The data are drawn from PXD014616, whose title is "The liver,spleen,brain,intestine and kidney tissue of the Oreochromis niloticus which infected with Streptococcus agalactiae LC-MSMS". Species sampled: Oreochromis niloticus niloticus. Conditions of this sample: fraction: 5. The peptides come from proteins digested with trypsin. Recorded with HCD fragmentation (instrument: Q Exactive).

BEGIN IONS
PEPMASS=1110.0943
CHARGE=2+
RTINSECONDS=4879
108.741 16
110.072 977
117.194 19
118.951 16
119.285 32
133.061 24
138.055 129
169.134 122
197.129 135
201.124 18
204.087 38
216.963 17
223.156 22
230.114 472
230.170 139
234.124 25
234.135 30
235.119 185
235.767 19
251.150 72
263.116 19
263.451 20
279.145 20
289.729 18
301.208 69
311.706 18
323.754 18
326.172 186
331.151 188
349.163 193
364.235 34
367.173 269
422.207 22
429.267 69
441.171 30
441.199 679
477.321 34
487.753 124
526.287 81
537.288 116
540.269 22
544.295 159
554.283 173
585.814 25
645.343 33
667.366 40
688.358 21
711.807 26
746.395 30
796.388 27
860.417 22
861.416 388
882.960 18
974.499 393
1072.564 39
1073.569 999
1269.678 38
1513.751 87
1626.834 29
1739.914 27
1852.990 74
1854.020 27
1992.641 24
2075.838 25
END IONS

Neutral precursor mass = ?
2218.174 Da, which is the difference m/z − 1.00728 multiplied by 2.

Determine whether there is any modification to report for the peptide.
Yes, modified as follows: a TMT 6/10/11-plex tag on the N-terminus.

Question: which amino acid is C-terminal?
The residue is asparagine (N).

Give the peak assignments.
133.06 (y1); 230.11 (y2); 367.17 (y3); 301.21 (b1); 429.27 (b2); 544.30 (b3); 645.34 (b4); 746.40 (b5); 861.42 (b6); 974.50 (b7); 1073.57 (b8); 1269.68 (b10); 1513.75 (b12); 1626.83 (b13); 1739.91 (b14); 349.16 (y3-18); 526.29 (b3-18); 169.13 (internal-VP-28); 197.13 (internal-VP); 223.16 (internal-IH-28); 235.12 (internal-HP); 251.15 (internal-IH); 326.17 (internal-PVE); 364.24 (internal-LIH); 441.20 (internal-PVED); 477.32 (internal-ILIH); 554.28 (internal-PVEDI); 667.37 (internal-PVEDIL); 110.07 (imm. H); 230.17 (tag ion)

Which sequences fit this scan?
{"[+229.1629]-AQDTTDIVPVEDILIHPN": 0.99}

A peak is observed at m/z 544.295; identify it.
m/z 544.295 is due to b3, that is, the first 3 residues (AQD), charge 1+.

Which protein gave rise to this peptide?
Complement factor I (cfi, A0A669AX36), residues 465 to 482.